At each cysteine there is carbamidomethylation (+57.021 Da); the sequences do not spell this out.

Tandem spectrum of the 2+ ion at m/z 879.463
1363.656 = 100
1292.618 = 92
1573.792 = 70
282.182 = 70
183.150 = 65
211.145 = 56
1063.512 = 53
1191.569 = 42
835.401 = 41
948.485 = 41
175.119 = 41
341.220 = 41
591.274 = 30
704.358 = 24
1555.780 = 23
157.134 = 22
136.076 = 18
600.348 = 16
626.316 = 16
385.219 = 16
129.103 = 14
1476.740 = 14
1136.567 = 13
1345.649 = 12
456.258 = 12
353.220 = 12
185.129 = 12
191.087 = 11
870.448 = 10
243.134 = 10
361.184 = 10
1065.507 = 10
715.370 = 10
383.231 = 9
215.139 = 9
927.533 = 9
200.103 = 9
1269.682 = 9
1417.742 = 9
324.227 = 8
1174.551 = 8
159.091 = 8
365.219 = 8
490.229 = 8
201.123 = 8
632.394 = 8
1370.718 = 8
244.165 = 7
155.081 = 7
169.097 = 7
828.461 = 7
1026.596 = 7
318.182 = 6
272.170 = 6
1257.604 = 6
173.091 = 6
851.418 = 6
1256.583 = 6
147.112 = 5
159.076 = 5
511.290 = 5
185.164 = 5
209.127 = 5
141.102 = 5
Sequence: ALPLATQDLMITEADR
Confidence: 0.99
Matched intensity: 73%
Bond coverage: 13 of 15
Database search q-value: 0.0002
Species: Streptomyces rimosus
Residues the ladder does not order: A1-L2, A14-D15
Fragment annotation: 155.081 (internal AT-H2O) | 157.134 (a2) | 173.091 (internal AT) | 175.119 (y1) | 183.150 (internal LP-CO) | 185.129 (b2) | 211.145 (internal LP) | 215.139 (internal IT) | 282.182 (b3) | 324.227 (internal LPL) | 361.184 (y3) | 383.231 (internal PLAT) | 490.229 (y4) | 511.290 (internal PLATQ) | 591.274 (y5) | 626.316 (internal PLATQD) | 704.358 (y6) | 835.401 (y7) | 870.448 (prec-H2O^2) | 948.485 (y8) | 1063.512 (y9) | 1174.551 (y10-NH3) | 1191.569 (y10) | 1292.618 (y11) | 1345.649 (y12-H2O) | 1363.656 (y12) | 1476.740 (y13) | 1555.780 (y14-H2O) | 1573.792 (y14)

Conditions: Organism(s): Streptomyces rimosus subsp. rimosus. Sample details: material: cells. The proteins were cleaved with trypsin. The mass spectrometer used for acquisition was Q Exactive HF. The peak lists were processed by MaxQuant, which moves fragments of known charge to their 1+ m/z.